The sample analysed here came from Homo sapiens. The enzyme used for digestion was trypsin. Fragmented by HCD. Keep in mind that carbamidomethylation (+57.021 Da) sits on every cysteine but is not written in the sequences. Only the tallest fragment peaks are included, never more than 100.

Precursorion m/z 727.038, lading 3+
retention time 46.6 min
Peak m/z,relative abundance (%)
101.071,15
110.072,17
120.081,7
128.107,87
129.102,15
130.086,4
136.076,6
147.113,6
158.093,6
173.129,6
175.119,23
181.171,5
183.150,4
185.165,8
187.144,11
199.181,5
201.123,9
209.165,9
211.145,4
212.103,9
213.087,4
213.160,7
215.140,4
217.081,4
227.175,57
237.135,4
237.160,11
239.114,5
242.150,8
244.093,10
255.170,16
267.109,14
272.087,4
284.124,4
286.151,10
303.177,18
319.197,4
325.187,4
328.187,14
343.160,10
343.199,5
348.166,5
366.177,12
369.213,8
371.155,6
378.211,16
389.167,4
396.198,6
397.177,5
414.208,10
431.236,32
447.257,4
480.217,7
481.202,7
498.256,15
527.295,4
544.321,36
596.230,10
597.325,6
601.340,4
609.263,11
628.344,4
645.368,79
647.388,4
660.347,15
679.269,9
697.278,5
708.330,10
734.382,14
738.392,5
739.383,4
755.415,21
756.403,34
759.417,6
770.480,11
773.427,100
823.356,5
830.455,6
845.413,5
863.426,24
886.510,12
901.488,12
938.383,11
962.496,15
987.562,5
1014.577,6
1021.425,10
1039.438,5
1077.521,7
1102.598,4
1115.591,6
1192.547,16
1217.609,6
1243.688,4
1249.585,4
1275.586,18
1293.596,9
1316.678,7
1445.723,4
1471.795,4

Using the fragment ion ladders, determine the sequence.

The precursor's neutral mass is 2178.092 Da, given m/z 727.038 and charge 3+.

Take water plus a proton (19.018) as the start and read the y series from the C-terminus:
y1 175.119: +156.101 = R
y2 303.177: +128.058 = Q
y3 431.236: +128.059 = Q
y4 544.321: +113.085 = L/I
y5 645.368: +101.047 = T
y6 773.427: +128.059 = Q
y7 886.510: +113.083 = L/I
y8 987.562: +101.052 = T
y10 1217.609: +230.047 = a mass that would fit D + D
y11 1316.678: +99.069 = V
y12 1445.723: +129.045 = E
The last y ion falls 733.38 short of MH+, which corresponds to an unresolved gap

For the b series, read from the N-terminus and start from a proton (1.007):
b(n) 255.170: +254.163 = an unresolved gap
b(n) 369.213: +114.043 = N
b(n) 498.256: +129.043 = E
b(n) 597.325: +99.069 = V
b(n) 734.382: +137.057 = H
b(n) 863.426: +129.044 = E
b(n) 962.496: +99.070 = V
b(n) 1077.521: +115.025 = D
b(n) 1192.547: +115.026 = D
b(n) 1293.596: +101.049 = T

Putting the steps together: [254.163 Da]NEVHEVDDTLQTLQQR. This is not a full sequence. Each L may be isoleucine.

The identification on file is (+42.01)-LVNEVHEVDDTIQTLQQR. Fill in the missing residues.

- (+42.01)-LV: calculated 254.163, observed 254.163
Its calculated mass is 2178.092 Da, and the precursor gives 2178.092.

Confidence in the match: 0.99
Marked peaks:
| m/z | ion |
|---|---|
| 773.43 | y6+ |
| 128.11 | a1+ |
| 645.37 | y5+ |
| 227.18 | a2+ |
| 544.32 | y4+ |
| 756.40 | y6-NH3+ |
| 431.24 | y3+ |
| 863.43 | b7+ |
| 175.12 | y1+ |
| 755.42 | y6-H2O+ |
| 303.18 | y2+ |
| 1275.59 | b11-H2O+ |
| 110.07 | H immonium |
| 378.21 | y6-H2O++ |
| 255.17 | b2+ |
| 1192.55 | b10+ |
| 498.26 | b4+ |
| 962.50 | b8+ |
| 101.07 | Q immonium |
| 734.38 | b6+ |
| 267.11 | internal HE |
| 886.51 | y7+ |
| 366.18 | internal EVH |
| 237.16 | b2-H2O+ |
| 187.14 | internal TI-CO |
| 286.15 | y2-NH3+ |
| 343.16 | internal VNE |
| 244.09 | internal NE |
| 414.21 | y3-NH3+ |
| 1293.60 | b11+ |
| 369.21 | b3+ |
| 242.15 | internal IQ |
| 1077.52 | b9+ |
| 1316.68 | y11+ |
| 480.22 | internal NEVH |
| 481.20 | internal HEVD |
| 1217.61 | y10+ |
| 597.33 | b5+ |
| 158.09 | y1-NH3+ |
| 348.17 | internal EVH-H2O |
| 343.20 | internal TIQ |
| 987.56 | y8+ |
| 845.41 | b7-H2O+ |
| 239.11 | internal HE-CO |
| 237.14 | internal VH |
| 215.14 | internal TI |
| 628.34 | y5-NH3+ |
| 325.19 | internal TIQ-H2O |
| 1445.72 | y12+ |
| 217.08 | internal DT |
| 527.30 | y4-NH3+ |